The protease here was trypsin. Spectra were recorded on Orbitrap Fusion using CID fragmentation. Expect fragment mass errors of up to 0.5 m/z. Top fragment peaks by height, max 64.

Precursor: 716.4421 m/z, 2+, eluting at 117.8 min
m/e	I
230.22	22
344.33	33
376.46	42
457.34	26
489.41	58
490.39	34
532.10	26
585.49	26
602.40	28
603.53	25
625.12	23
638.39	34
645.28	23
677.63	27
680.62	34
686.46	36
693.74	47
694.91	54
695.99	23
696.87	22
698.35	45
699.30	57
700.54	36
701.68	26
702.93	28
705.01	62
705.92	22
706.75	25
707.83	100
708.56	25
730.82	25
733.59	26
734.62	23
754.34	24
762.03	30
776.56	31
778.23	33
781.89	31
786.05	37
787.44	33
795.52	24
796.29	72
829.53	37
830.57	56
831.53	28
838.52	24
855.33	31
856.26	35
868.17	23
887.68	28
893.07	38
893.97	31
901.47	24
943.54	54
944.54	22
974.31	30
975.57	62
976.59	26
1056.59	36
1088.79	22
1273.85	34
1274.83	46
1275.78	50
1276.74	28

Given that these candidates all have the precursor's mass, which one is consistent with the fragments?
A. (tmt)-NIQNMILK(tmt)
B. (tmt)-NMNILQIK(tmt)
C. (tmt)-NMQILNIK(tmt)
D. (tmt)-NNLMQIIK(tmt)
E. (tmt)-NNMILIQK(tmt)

Candidate A.

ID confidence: almost certain
Ion assignments: 376.46 = y1, 489.41 = y2, 602.40 = y3, 733.59 = y4, 975.57 = y6, 1088.79 = y7, 344.33 = b1, 457.34 = b2, 699.30 = b4, 943.54 = b6, 1056.59 = b7, 585.49 = y3-NH3 or b3, 830.57 = b5 or y5-NH3, 707.83 = p-H2O²⁺, 944.54 = b6 isotope, 976.59 = y6 isotope